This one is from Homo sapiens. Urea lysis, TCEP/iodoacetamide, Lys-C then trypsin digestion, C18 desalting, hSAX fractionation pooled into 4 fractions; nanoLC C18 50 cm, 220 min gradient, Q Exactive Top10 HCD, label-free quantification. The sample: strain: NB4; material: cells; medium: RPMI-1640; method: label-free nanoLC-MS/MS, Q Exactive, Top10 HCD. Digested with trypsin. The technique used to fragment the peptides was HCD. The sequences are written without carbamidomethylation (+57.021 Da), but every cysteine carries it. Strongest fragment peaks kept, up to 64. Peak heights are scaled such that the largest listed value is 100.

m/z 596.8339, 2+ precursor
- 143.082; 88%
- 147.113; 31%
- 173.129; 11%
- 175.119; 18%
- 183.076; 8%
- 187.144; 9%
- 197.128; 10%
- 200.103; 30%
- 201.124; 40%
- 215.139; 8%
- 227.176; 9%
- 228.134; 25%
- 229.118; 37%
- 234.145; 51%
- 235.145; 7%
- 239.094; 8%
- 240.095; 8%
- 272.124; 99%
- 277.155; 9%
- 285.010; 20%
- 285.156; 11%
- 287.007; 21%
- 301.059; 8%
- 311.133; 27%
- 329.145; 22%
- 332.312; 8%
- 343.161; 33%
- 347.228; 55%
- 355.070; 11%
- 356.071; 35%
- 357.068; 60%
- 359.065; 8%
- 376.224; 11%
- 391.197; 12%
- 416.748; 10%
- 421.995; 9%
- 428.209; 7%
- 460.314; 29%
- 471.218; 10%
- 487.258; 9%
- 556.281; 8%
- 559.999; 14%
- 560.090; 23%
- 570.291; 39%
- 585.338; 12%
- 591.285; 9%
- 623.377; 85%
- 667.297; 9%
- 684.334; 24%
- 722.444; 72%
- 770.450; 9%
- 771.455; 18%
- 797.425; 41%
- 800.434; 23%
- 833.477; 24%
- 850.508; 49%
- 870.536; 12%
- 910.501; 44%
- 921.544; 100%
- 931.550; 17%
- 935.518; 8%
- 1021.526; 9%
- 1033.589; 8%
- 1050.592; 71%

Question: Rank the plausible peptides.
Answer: (carb)-VEAQVYILSK
Confidence in the match: secure

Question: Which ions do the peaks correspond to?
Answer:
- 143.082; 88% [b1]
- 147.113; 31% [y1]
- 173.129; 11% [int(LS-CO)]
- 175.119; 18% [unassigned]
- 183.076; 8% [unassigned]
- 187.144; 9% [unassigned]
- 197.128; 10% [unassigned]
- 200.103; 30% [int(AQ)]
- 201.124; 40% [int(LS)]
- 215.139; 8% [unassigned]
- 227.176; 9% [int(IL)]
- 228.134; 25% [int(QV)]
- 229.118; 37% [unassigned]
- 234.145; 51% [y2]
- 235.145; 7% [unassigned]
- 239.094; 8% [unassigned]
- 240.095; 8% [unassigned]
- 272.124; 99% [b2]
- 277.155; 9% [int(YI)]
- 285.010; 20% [unassigned]
- 285.156; 11% [unassigned]
- 287.007; 21% [unassigned]
- 301.059; 8% [unassigned]
- 311.133; 27% [int(EAQ-H2O)]
- 329.145; 22% [int(EAQ)]
- 332.312; 8% [unassigned]
- 343.161; 33% [b3]
- 347.228; 55% [y3]
- 355.070; 11% [unassigned]
- 356.071; 35% [unassigned]
- 357.068; 60% [unassigned]
- 359.065; 8% [unassigned]
- 376.224; 11% [int(VYI)]
- 391.197; 12% [int(QVY)]
- 416.748; 10% [y7-H2O++]
- 421.995; 9% [unassigned]
- 428.209; 7% [unassigned]
- 460.314; 29% [y4]
- 471.218; 10% [b4]
- 487.258; 9% [unassigned]
- 556.281; 8% [unassigned]
- 559.999; 14% [unassigned]
- 560.090; 23% [unassigned]
- 570.291; 39% [b5]
- 585.338; 12% [unassigned]
- 591.285; 9% [unassigned]
- 623.377; 85% [y5]
- 667.297; 9% [unassigned]
- 684.334; 24% [unassigned]
- 722.444; 72% [y6]
- 770.450; 9% [unassigned]
- 771.455; 18% [unassigned]
- 797.425; 41% [unassigned]
- 800.434; 23% [unassigned]
- 833.477; 24% [y7-NH3]
- 850.508; 49% [y7]
- 870.536; 12% [unassigned]
- 910.501; 44% [unassigned]
- 921.544; 100% [y8]
- 931.550; 17% [unassigned]
- 935.518; 8% [unassigned]
- 1021.526; 9% [unassigned]
- 1033.589; 8% [unassigned]
- 1050.592; 71% [y9]

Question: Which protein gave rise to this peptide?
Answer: Elongation factor Tu, mitochondrial (TUFM, P49411), residues 355 to 364.

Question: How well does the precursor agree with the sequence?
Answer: Calculation gives m/z 596.8322, hence an error of +2.8 ppm.